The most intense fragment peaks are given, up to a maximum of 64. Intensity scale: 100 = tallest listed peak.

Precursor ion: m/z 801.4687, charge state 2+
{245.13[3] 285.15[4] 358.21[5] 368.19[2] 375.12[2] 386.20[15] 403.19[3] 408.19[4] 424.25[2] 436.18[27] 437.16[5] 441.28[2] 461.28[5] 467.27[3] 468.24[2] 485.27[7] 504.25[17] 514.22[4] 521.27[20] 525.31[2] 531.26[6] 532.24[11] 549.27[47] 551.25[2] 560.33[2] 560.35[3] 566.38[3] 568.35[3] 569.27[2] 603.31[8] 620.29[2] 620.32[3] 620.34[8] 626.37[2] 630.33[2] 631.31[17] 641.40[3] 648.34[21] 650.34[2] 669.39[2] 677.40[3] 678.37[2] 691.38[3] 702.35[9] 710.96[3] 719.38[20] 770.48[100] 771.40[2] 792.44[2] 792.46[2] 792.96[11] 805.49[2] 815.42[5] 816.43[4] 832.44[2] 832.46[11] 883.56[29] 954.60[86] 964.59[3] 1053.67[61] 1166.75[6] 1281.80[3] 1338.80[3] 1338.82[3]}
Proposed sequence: YTGNIVALPIVNSLK - 0.99
Theoretical neutral mass: 1600.9188 Da | Error: +2.5 ppm | Share of listed intensity explained: 80% | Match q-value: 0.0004
Fragment assignments: 386.20 internal TGNI, 408.19 a(4), 436.18 b(4), 461.28 y(4), 521.27 a(5), 531.26 b(5)-H2O, 532.24 b(5)-NH3, 549.27 b(5), 560.33 y(5), 620.34 a(6), 630.33 b(6)-H2O, 631.31 b(6)-NH3, 648.34 b(6), 691.38 a(7), 702.35 b(7)-NH3, 719.38 b(7), 770.48 y(7), 792.46 prec-H2O 2+, 792.96 prec-NH3 2+, 815.42 b(8)-NH3, 832.46 b(8), 883.56 y(8), 954.60 y(9), 1053.67 y(10), 1166.75 y(11)

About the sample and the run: Organisms in this study: Pichia kudriavzevii and Pichia kluyveri. The sample: material: cells from culture; treatment: mono-culture. The enzyme used for digestion was trypsin. Instrument used: timsTOF Pro.